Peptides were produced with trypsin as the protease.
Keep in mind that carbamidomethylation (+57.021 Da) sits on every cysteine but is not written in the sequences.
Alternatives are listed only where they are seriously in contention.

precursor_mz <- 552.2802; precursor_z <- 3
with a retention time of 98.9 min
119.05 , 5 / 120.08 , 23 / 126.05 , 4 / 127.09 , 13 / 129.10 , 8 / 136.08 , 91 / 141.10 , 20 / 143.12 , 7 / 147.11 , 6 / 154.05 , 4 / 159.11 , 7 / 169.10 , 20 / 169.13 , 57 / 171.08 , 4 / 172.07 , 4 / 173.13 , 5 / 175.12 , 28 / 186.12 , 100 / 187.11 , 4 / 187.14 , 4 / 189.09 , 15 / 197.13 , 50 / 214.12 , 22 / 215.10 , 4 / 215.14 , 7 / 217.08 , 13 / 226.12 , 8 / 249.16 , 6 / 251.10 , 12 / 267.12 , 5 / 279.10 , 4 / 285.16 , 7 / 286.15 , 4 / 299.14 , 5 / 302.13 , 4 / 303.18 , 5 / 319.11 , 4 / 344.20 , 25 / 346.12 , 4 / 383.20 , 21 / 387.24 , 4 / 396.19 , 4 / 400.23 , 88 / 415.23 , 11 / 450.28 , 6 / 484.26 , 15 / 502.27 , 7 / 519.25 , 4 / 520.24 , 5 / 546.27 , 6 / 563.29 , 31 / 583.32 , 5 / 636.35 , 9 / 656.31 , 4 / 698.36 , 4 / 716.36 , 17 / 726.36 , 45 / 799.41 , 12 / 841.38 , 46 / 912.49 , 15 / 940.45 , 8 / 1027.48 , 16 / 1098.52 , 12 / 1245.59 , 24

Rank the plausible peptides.
NVPVFASVDYYPQR
Reliability: 99%

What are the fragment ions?
120.08 is immonium F | 136.08 is immonium Y | 159.11 is internal SV-CO | 169.10 is internal SV-H2O | 169.13 is internal VP-CO | 175.12 is y1 | 186.12 is a2 | 187.11 is internal SV | 197.13 is internal VP | 214.12 is b2 | 215.10 is internal VD | 226.12 is internal PQ | 251.10 is internal DY-CO | 279.10 is internal DY | 286.15 is y2-NH3 | 302.13 is internal SVD | 303.18 is y2 | 344.20 is internal PVF | 383.20 is y3-NH3 | 400.23 is y3 | 415.23 is internal PVFA | 563.29 is y4 | 698.36 is b7-NH3 | 726.36 is y5 | 841.38 is y6 | 940.45 is y7 | 1027.48 is y8 | 1098.52 is y9 | 1245.59 is y10

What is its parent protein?
Hydantoinase/oxoprolinase family protein (EGV97_03220, A0A7Z6V2T6, Helicobacter pylori), residues 204 to 217.

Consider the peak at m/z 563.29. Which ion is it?
You are looking at y4 at m/z 563.29, which corresponds to the last 4 residues (YPQR), charge 1+.

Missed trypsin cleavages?
None were missed.